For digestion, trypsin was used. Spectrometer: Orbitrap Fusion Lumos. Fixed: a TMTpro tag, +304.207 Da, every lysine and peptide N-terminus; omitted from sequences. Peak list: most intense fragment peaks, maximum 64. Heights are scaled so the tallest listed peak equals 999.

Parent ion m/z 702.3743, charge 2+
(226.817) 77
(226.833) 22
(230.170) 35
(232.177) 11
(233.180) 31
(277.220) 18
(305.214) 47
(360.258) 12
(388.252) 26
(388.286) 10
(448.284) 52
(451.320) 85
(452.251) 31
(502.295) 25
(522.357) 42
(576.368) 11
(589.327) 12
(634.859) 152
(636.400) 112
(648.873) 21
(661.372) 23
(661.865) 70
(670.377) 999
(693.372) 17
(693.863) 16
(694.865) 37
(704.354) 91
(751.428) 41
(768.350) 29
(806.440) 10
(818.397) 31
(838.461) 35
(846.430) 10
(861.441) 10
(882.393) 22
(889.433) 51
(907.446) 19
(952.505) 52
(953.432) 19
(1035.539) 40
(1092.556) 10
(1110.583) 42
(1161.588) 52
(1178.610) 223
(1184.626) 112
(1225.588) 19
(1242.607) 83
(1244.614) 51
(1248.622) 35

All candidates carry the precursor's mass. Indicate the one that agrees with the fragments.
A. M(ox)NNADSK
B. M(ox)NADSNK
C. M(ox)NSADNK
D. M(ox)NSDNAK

Result: D, M(ox)NSDNAK.

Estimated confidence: 0.99
Assigned peaks:
451.320,y1
522.357,y2
636.400,y3
751.428,y4
838.461,y5
952.505,y6
452.251,b1
768.350,b4
882.393,b5
953.432,b6
502.295,b2-CH4SO
589.327,b3-CH4SO
704.354,b4-CH4SO
818.397,b5-CH4SO
889.433,b6-CH4SO
670.377,p-CH4SO++
693.372,p-H2O++
693.863,p-NH3++
305.214,intact tag